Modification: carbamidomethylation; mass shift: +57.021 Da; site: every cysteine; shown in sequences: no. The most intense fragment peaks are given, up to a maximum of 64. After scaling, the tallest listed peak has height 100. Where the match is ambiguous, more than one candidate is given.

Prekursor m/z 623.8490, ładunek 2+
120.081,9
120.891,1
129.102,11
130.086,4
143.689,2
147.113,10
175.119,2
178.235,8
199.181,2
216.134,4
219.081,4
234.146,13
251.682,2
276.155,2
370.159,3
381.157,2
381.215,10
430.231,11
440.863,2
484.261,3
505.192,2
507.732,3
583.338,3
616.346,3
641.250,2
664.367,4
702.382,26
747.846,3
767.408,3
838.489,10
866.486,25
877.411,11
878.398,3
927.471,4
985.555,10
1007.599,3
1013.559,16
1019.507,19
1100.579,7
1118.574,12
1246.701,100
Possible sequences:
  VNNRVPSVFSK (confident)
Molecular formula: C55H91N17O16 | Calculated mass: 1245.6830 Da | Bonds covered: 6 of 10 | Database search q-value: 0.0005 | Measured neutral mass: 1245.683 Da | Stretches of unproven order: V1-R4, P6-S7
Fragment annotation:
- 120.08: F immonium
- 129.10: y1-H2O
- 130.09: y1-NH3
- 147.11: y1
- 216.13: y2-H2O
- 234.15: y2
- 381.22: y3
- 484.26: b4
- 583.34: b5
- 664.37: y6
- 767.41: b7
- 838.49: a8
- 866.49: b8
- 985.56: a9
- 1013.56: b9
- 1100.58: b10
- 1246.70: p

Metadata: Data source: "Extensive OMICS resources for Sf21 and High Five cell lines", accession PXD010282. The study covers Spodoptera frugiperda and Trichoplusia ni. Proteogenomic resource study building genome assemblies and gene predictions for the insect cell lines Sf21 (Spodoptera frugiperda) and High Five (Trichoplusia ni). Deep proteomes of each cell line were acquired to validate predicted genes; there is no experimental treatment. Conditions of this sample: strain: High Five; material: cells; extract: tryptic peptides, high pH reversed-phase prefractionated; method: MaxQuant Andromeda peak list, HCD FTMS. Protease used: trypsin. These are deconvoluted peaks, so an ion of higher charge, the precursor included, can appear at its 1+ m/z.